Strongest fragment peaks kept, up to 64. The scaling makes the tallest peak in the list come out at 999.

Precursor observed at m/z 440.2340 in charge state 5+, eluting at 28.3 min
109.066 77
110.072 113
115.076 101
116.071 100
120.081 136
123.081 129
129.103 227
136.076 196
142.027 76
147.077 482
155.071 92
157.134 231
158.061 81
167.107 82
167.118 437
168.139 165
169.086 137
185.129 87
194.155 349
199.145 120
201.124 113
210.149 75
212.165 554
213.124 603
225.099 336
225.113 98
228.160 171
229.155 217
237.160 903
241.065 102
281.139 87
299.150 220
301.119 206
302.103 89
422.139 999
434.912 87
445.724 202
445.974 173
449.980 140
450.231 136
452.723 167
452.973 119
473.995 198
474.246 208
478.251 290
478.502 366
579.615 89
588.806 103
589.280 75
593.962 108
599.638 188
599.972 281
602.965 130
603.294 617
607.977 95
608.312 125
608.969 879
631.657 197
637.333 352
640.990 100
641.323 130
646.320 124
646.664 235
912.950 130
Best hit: SHQKRAPSFHDKYGNAILAG, 90%
Elemental formula: C97H149N31O28
Theoretical neutral mass: 2196.1188 Da
Precursor mass error: +6.7 ppm
Intensity explained: 23%
Source protein: Cytochrome c oxidase subunit 7B, mitochondrial (Cox7b, P56393)
Location: 25-44
Annotation: 110.07 imm H | 120.08 imm F | 136.08 imm Y | 147.08 y2 | 213.12 b5^3 | 225.10 b2 | 588.81 b10^2 | 608.97 b16^3 | 646.32 b11^2 | 646.66 b17^3 | 912.95 b16^2

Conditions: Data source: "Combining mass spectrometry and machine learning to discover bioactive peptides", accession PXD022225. Species sampled: Mus musculus. The sample: material: brain; strain: C57BL/KS; genotype: Lepr db/+; health: lean control; time: age 15 weeks. Data were acquired on peptides that had not been treated with a protease. Peptides were fragmented with HCD.